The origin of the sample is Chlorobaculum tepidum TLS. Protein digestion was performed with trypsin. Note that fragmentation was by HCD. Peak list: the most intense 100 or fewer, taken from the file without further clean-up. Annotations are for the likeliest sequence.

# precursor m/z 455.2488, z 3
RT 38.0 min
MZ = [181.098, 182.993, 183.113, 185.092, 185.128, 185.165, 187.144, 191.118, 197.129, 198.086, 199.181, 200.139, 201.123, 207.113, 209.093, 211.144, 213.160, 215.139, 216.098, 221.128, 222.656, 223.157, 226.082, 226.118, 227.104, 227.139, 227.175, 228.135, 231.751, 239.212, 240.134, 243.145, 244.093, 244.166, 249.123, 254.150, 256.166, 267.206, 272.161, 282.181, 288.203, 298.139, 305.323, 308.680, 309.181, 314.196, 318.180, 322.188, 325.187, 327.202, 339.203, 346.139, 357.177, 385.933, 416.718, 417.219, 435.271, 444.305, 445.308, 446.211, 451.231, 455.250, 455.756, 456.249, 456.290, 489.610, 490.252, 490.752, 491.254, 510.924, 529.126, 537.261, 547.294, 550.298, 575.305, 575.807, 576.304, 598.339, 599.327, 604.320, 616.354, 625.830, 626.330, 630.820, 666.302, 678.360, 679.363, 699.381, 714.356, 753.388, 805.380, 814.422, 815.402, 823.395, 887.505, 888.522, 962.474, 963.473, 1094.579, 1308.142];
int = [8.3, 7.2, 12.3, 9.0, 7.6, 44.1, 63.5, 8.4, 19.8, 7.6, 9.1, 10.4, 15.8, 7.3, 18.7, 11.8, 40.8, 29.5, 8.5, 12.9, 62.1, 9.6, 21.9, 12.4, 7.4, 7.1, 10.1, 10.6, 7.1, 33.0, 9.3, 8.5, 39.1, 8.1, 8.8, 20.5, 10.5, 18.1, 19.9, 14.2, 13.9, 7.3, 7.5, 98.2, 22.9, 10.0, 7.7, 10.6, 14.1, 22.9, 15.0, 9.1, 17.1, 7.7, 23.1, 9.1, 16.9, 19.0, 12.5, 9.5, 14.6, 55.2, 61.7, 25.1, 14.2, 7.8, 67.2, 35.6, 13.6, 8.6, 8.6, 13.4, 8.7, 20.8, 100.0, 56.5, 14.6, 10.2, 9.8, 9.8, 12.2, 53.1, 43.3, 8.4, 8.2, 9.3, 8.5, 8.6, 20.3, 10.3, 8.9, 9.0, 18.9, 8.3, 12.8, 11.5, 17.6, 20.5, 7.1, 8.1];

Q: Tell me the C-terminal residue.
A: It is arginine (R).

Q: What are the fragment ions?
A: y3+ at 444.31; y3++ at 222.66; y5+ at 616.35; y5++ at 308.68; y7++ at 416.72; y8++ at 490.25; y10++ at 575.31; y11++ at 625.83; b2+ at 215.14; b3+ at 272.16; y2-NH3+ at 314.20; y5-H2O+ at 598.34; y5-NH3+ at 599.33; y6-NH3+ at 714.36; y7-H2O+ at 814.42; y7-NH3+ at 815.40; y8-NH3+ at 962.47; b2-H2O+ at 197.13; b3-H2O+ at 254.15; a2+ at 187.14; a3+ at 244.17; prec+++ at 455.25; int FT-CO at 221.13; int FT at 249.12; int GIF at 318.18; y3++ iso1 at 223.16; y5++ iso1 at 309.18; y7++ iso1 at 417.22; y8++ iso1 at 490.75; y8++ iso2 at 491.25; y10++ iso1 at 575.81; y10++ iso2 at 576.30; y11++ iso1 at 626.33; y8-NH3+ iso1 at 963.47

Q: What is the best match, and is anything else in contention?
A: {"LTGIFTDGDLRR": "99%"}

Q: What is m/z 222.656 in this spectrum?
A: The ion y3++ accounts for m/z 222.656: the last 3 residues (LRR), charge 2+.

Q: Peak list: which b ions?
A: b2 and b3.

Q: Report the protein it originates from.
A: Carbohydrate isomerase, KpsF/GutQ family (CT0270, Q8KFQ2), residues 220 to 231.

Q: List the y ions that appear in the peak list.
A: y3, y5, y7, y8, y10 and y11.